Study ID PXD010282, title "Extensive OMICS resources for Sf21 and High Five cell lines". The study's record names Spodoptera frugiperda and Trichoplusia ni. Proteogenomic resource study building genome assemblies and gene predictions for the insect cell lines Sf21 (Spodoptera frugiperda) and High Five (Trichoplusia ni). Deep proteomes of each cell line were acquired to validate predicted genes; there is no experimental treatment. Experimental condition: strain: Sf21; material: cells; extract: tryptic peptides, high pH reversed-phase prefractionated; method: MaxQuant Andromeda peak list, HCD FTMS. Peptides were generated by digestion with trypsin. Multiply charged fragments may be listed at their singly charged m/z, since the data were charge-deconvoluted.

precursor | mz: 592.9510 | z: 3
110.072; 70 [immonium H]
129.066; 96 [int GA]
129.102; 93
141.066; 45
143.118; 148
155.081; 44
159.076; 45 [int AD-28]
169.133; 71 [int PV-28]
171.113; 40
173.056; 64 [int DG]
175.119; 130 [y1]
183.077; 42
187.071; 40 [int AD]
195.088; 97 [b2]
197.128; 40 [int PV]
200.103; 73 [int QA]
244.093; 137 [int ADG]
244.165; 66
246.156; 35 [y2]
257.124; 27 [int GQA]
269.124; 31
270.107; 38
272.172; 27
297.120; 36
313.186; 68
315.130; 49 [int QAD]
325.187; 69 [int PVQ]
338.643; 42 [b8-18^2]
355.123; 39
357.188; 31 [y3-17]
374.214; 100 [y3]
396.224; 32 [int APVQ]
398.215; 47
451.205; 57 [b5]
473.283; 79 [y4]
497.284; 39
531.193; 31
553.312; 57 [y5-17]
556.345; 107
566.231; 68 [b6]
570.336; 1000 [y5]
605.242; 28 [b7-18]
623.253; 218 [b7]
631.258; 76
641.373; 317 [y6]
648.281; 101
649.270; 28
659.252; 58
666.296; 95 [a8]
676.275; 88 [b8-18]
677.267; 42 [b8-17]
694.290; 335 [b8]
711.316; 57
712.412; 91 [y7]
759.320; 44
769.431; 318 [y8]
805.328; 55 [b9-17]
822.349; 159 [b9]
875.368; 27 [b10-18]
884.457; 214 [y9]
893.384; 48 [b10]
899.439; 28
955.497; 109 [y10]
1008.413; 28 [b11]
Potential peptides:
1. GHGQADGAQADGAAPVQAR (0.99)
Mods: none | Molecular formula: C71H113N27O27 | Monoisotopic mass: 1775.8299 Da | Share of listed intensity explained: 78% | Backbone bonds with an ion: 15 of 18 | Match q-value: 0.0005 | Neutral mass: 1775.831 Da | Residues the ladder does not order: G1-H2, G3-A5